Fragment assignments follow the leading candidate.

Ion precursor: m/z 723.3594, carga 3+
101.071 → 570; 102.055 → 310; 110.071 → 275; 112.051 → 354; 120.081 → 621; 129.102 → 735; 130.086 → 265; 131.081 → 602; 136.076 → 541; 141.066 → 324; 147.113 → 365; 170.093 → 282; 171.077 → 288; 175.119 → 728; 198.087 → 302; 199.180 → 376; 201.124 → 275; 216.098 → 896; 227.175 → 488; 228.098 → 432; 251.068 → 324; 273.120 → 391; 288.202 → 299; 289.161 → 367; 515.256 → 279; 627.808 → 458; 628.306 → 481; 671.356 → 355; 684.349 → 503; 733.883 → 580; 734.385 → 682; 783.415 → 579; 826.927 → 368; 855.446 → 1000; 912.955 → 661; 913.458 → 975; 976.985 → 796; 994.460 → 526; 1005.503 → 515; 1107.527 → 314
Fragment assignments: y1 +R 175.12; y2 +N 289.16; y4 +PE 515.26; y5 +R 671.36; y10++ 627.81; y11++ +L 684.35; y12++ +V 733.88; y13++ +V 783.42; y14++ +S 826.93; y15++ +G 855.45; y16++ +D 912.96; y18++ +GA 976.99; y19++ +G 1005.50; b2 +[Carbamidomethyl]-TG 216.10; b3 +G 273.12; b2-H2O 198.09; a1 131.08; imm(E) 102.06; y10++ 13C 628.31; y12++ 13C 734.39; y16++ 13C 913.46
ID: [Carbamidomethyl]-TGGADGSVVLPEELDRPENR
Assignment confidence: probable
Chemical formula: C89H146N28O35
Calculated monoisotopic mass: 2167.0505 Da
Share of listed intensity explained: 61%
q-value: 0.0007
Organism: Chlorella vulgaris
Neutral mass: 2167.056 Da

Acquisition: Species: Chlorella vulgaris. The study compares protein extraction from the green alga Chlorella vulgaris by classical microwave treatment and by a self-developed spark discharge (plasma), and looks at protein modifications to judge which method is gentler. Proteins were recovered from the supernatant and the pellet, processed either directly after treatment or after 2 h incubation on ice. Experimental condition: material: whole cells; treatment: spark discharge; extract: pellet; time: directly processed. The peptides result from digestion with trypsin. MS/MS on Q Exactive, fragmentation by HCD.